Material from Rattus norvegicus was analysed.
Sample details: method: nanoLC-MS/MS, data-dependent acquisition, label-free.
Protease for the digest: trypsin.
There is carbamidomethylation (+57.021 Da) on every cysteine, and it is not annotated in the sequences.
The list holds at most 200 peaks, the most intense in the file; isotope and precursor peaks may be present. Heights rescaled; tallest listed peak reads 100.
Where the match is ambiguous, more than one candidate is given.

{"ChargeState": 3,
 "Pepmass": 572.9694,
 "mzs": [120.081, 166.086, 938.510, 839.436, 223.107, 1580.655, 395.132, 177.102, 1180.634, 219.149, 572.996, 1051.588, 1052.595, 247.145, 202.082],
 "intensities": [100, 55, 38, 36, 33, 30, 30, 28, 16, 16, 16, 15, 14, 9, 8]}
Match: VFVQHIDVLENSLGF, 0.99
PTMs: none | Formula: C80H121N19O23 | Calculated mass: 1715.8883 Da | Precursor error: -1.1 ppm | Explained intensity: 77% | Bonds covered: 7 of 14 | Observed mass: 1715.886 Da | Peptide ends: one end was not made by the enzyme
Peak identities: 120.081 immonium F, 166.086 y1, 202.082 NS internal, 219.149 a2, 223.107 y2, 247.145 b2, 839.436 b7, 938.510 b8, 1051.588 b9, 1052.595 b9 M+1, 1180.634 b10